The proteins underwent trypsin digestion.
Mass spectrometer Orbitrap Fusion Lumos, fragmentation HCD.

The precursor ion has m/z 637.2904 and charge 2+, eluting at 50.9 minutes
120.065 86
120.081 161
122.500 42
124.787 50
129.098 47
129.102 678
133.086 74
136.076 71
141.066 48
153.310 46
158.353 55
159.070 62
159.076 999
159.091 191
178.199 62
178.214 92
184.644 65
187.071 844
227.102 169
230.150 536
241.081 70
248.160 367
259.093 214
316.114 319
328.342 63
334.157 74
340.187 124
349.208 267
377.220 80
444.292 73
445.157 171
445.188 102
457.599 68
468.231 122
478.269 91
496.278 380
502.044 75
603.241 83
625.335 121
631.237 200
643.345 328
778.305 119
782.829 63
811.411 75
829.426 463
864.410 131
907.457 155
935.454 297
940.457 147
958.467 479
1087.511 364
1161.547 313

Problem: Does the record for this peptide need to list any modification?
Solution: No modifications to list.

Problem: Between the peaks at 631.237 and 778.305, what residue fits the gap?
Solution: The separation is 147.068, consistent with phenylalanine (F) at residue mass 147.068.

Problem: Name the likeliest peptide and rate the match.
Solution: DAEEWFFTKT (0.99)

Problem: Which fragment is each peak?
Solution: y1 (120.065), y2 (248.160), y3 (349.208), y4 (496.278), y5 (643.345), y6 (829.426), y7 (958.467), y8 (1087.511), b2 (187.071), b3 (316.114), b4 (445.157), b5 (631.237), b6 (778.305), y2-H2O (230.150), y4-H2O (478.269), y5-H2O (625.335), y6-H2O (811.411), y7-H2O (940.457), a2 (159.076), a5 (603.241), internal EE-H2O (241.081), internal EE (259.093), internal WF (334.157), internal FTK (377.220), imm. F (120.081), imm. W (159.091)